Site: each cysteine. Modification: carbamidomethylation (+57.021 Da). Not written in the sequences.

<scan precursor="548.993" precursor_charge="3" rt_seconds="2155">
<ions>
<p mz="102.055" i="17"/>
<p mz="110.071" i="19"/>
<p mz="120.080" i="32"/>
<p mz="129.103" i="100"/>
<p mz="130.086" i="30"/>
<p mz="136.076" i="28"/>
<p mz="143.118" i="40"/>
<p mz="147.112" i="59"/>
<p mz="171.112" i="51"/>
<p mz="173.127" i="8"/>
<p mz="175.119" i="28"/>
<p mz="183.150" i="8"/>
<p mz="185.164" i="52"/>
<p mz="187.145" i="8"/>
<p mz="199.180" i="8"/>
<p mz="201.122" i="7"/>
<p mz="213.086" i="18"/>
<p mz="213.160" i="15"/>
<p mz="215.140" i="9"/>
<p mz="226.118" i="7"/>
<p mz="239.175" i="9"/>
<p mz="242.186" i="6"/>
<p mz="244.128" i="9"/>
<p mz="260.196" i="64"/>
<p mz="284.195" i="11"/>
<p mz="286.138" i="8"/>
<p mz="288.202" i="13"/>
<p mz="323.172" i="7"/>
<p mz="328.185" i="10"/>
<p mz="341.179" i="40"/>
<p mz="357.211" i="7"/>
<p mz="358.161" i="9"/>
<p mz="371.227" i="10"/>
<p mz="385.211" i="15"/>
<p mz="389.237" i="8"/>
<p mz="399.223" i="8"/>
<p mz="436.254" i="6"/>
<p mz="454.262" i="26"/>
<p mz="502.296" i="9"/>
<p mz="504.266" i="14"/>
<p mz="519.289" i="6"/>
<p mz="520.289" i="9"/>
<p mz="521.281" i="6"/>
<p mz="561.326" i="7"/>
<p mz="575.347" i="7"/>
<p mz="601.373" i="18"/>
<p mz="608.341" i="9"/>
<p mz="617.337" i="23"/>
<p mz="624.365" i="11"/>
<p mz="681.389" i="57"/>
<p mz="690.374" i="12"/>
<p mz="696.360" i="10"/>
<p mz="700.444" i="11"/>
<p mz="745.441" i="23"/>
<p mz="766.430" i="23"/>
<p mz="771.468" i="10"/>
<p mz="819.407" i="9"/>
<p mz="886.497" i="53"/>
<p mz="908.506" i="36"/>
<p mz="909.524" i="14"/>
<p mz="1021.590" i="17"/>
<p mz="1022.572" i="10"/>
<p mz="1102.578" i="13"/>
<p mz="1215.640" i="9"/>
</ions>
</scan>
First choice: IGLPDKIYKIDEIK
Confidence in the match: 0.99
Modified residues: none | Elemental formula: C77H129N17O22
Ions assigned: E immonium = 102.055, y1-H2O = 129.103, y1-NH3 = 130.086, Y immonium = 136.076, a2 = 143.118, y1 = 147.112, b2 = 171.112, int(PD) = 213.086, y2-H2O = 242.186, int(DK) = 244.128, y2 = 260.196, b3 = 284.195, int(PDK) = 341.179, int(DKI) = 357.211, int(IDE) = 358.161, y3-H2O = 371.227, y3 = 389.237, int(LPDK) = 454.262, y8-H2O 2+ = 502.296, y4 = 504.266, y9 2+ = 575.347, b6 = 624.365, y11 2+ = 681.389, y6 = 745.441, y13 2+ = 766.430, y7 = 908.506, y8 = 1021.590
Probable co-eluting peptide: IVDAVVVLDR/2 at m/z 549.83, with y1 = 175.119, b2 = 213.160, b3 = 328.185, b4 = 399.223, y7 = 771.468, y8 = 886.497

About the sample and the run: Sample from Arabidopsis thaliana. Sample details: strain: Col-0; material: seedling nuclei; time: 15-day-old seedlings; medium: MS medium with 1% sucrose; extract: nuclear protein extract. Enzyme used for proteolysis: trypsin. Tandem mass spectra were obtained on Q Exactive Plus.